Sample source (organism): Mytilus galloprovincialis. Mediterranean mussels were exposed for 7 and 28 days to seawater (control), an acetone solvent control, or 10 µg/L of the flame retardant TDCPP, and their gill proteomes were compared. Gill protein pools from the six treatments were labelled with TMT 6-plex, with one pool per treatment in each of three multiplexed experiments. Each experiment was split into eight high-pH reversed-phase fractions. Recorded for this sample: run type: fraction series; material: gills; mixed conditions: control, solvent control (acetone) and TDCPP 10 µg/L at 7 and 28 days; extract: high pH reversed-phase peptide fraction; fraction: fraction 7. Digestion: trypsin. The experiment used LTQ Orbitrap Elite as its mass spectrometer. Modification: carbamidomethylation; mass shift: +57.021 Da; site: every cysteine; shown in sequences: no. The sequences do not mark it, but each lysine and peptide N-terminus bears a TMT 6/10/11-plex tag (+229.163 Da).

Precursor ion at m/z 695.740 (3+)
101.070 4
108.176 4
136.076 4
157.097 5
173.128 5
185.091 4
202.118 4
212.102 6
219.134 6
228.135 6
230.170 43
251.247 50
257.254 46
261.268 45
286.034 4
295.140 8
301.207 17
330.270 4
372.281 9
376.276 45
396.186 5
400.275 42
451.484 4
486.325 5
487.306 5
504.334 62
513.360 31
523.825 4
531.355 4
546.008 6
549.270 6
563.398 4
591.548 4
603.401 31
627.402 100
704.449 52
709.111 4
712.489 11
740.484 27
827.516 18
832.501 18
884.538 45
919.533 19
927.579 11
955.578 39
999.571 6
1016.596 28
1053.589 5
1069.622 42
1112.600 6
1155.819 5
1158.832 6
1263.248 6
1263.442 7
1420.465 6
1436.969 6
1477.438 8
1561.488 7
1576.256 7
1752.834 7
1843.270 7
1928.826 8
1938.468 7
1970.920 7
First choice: AVLNLSGANPSQTVQK, 99%
Elemental formula: C85[13C]8H159N23[15N]2O28
Calculated monoisotopic mass: 2084.1995 Da
Matched intensity: 69%
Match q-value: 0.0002
Species: Mytilus galloprovincialis
Precursor neutral mass: 2084.198 Da
Residues the ladder does not order: none
Fragment assignments:
627.402  b_4
504.334  y_2
704.449  y_4
376.276  y_1
884.538  b_7
230.170  whole tag
1069.622  b_9
400.275  b_2
955.578  b_8
513.360  b_3
603.401  y_3
1016.596  y_7
740.484  b_5
919.533  y_6
832.501  y_5
827.516  b_6
301.207  b_1
712.489  a_5
927.579  a_8
372.281  a_2
212.102  NP internal
228.135  LN internal
999.571  y_7-NH3
487.306  y_2-NH3
486.325  y_2-H2O
157.097  PS-CO internal
101.070  Q immonium
185.091  PS internal